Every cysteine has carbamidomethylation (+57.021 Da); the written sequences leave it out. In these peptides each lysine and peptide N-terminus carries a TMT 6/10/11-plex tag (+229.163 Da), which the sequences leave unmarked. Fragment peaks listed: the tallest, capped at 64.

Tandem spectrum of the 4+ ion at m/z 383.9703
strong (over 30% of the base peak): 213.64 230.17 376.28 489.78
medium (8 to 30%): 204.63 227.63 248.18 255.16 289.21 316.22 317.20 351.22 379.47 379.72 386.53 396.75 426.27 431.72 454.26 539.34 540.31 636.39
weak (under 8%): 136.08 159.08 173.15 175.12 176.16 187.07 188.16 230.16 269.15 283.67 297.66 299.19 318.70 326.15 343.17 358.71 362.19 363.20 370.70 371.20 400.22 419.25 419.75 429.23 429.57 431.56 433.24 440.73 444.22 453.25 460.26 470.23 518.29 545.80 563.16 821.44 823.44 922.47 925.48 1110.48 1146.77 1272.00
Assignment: SHTGERPYK
Estimated probability: 0.99
Modifications: only the fixed ones | Calculated mass: 1531.8513 Da | Precursor mass error: +0.5 ppm | Share of listed intensity explained: 59% | Bond coverage: 7 of 8 | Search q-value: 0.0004 | Measured neutral mass: 1531.852 Da | Residues whose order the peaks leave open: G4-E5
Assigned peaks: 230.17 (whole tag); 376.28 (y1); 489.78 (y6++); 379.47 (parent-H2O++++); 636.39 (y3); 540.31 (y7++); 317.20 (b1); 379.72 (parent-H2O++++ isotope); 539.34 (y2); 386.53 (b8+++); 454.26 (b2); 227.63 (b2++); 289.21 (a1); 396.75 (y4++); 426.27 (a2); 440.73 (b6-NH3++); 136.08 (immonium Y); 343.17 (internal GER); 187.07 (internal GE); 362.19 (b5-H2O++); 318.70 (y3++); 444.22 (internal TGER); 269.15 (b3-H2O++); 159.08 (internal TG); 297.66 (b4-H2O++)

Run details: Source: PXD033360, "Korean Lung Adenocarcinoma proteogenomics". This one is from Homo sapiens. Sample details: material: lung tissue; clinical group: never-smoker lung adenocarcinoma without EGFR or ALK alteration; extract: tryptic peptides, high-pH reversed-phase fraction, global proteome; fraction: 16. Proteolysis: trypsin. Spectra were acquired by HCD fragmentation; the instrument was Q Exactive.